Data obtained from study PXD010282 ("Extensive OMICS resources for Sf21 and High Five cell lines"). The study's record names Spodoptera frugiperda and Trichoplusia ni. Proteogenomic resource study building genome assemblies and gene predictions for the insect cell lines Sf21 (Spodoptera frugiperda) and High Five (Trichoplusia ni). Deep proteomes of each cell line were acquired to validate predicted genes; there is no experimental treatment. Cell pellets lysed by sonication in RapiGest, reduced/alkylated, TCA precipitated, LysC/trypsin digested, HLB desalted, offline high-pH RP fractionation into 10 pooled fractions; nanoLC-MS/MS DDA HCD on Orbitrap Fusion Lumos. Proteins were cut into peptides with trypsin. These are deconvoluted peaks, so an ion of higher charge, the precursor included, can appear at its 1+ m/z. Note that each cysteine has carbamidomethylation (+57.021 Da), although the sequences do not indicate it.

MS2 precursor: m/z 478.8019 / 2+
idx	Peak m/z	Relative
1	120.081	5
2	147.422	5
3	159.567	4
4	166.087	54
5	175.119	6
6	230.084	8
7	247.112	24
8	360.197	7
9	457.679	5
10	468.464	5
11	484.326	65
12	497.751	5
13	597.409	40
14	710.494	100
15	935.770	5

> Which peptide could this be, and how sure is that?
VM[Oxidation]LLPLVR
Est. probability: 0.99

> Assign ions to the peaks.
y1 175.12, y4 484.33, y5 597.41, y6 710.49, b2 247.11, b3 360.20

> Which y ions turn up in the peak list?
y1, y4, y5 and y6.

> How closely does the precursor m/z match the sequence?
The mass error is +0.4 ppm, as the calculated m/z is 478.8017.

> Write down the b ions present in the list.
b2 and b3.